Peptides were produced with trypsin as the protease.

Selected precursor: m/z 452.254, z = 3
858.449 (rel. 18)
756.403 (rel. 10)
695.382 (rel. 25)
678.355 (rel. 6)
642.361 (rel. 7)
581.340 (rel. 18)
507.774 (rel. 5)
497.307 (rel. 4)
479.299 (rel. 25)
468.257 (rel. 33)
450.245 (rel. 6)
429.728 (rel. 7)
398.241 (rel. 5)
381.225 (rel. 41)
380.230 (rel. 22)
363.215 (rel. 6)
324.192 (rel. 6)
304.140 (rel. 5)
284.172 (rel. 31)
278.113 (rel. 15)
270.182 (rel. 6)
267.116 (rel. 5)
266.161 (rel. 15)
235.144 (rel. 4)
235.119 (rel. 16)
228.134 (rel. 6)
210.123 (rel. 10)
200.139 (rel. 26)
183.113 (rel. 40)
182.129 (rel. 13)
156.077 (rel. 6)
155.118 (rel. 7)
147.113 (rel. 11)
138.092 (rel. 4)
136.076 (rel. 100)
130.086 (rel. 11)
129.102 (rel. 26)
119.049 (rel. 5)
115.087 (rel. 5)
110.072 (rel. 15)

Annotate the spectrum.
147.113	y1 +K
284.172	y2 +H
381.225	y3 +P
468.257	y4 +S
581.340	y5 +I
695.382	y6 +N
858.449	y7 +Y
429.728	y7++
507.774	y9++ +GV
228.134	b2 +QV
398.241	b4 +LG
497.307	b5 +V
129.102	y1-H2O
130.086	y1-NH3
266.161	y2-H2O
363.215	y3-H2O
450.245	y4-H2O
678.355	y6-NH3
210.123	b2-H2O
324.192	b3-NH3
380.230	b4-H2O
479.299	b5-H2O
642.361	b6-H2O
756.403	b7-H2O
200.139	a2
235.119	internal PH
270.182	internal VLG
278.113	internal YN
110.072	imm. H
136.076	imm. Y

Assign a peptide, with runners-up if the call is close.
QVLGVYNISPHK (99%)